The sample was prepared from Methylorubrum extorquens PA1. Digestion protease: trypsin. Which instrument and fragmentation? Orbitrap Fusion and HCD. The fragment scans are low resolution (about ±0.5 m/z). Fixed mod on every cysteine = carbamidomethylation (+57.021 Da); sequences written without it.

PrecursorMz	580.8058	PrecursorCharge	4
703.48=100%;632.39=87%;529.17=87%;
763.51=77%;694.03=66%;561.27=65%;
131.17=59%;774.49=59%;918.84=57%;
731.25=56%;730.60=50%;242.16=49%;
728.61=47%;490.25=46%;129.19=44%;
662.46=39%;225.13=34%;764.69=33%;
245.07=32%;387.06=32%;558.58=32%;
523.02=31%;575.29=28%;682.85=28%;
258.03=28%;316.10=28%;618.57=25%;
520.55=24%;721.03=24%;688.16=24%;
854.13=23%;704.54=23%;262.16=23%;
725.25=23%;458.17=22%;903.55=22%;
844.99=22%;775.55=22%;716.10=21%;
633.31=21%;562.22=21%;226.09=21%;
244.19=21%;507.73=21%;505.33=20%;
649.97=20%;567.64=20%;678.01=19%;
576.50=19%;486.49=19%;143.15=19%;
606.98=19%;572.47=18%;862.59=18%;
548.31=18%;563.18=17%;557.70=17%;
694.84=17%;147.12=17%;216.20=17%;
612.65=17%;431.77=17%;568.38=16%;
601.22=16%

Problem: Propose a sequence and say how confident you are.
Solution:
1. LQNEETELKTGGGTVTSAQTKK - almost certain

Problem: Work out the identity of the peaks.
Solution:
129.19,y1-H2O
147.12,y1
242.16,b2
431.77,y8++
575.29,y5
618.57,y13++
662.46,y6
694.03,y20+++
721.03,b14-H2O++
763.51,y7
764.69,y7 M+1
854.13,y17++
862.59,y8
918.84,y18++

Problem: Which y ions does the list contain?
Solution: y1, y5, y6, y7, y8, y13, y17, y18 and y20.

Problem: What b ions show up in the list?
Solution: b2.

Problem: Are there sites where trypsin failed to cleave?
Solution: Missed cleavages: 2; C-terminal to K9 and K21.